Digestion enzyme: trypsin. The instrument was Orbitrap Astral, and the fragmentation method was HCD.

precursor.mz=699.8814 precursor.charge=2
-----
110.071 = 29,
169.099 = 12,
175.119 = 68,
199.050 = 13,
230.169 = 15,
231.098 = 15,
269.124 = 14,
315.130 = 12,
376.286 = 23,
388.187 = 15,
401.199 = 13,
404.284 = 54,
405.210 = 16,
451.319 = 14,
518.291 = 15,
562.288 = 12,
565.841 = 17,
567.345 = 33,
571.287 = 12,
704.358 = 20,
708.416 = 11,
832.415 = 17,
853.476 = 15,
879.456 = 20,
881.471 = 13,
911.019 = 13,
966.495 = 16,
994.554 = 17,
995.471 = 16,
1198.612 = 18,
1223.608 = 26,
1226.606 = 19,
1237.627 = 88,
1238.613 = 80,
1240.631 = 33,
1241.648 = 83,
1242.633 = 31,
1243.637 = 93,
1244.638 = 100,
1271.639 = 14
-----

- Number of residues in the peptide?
  9 residues.

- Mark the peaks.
  - y1 +R, 175.119
- y3 +TE, 405.210
- y4 +I, 518.291
- y6 +GE, 704.358
- y7 +Q, 832.415
- y8 +Y, 995.471
- b1 +(tmtpro)-V, 404.284
- b2 +Y, 567.345
- b5 +QGE, 881.471
- b6 +I, 994.554
- y3-NH3, 388.187
- a1, 376.286
- a5, 853.476
- internal QGE, 315.130

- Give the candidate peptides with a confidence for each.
  - (tmtpro)-VYQGEITER 0.99

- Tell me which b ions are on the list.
  b1, b2, b5 and b6.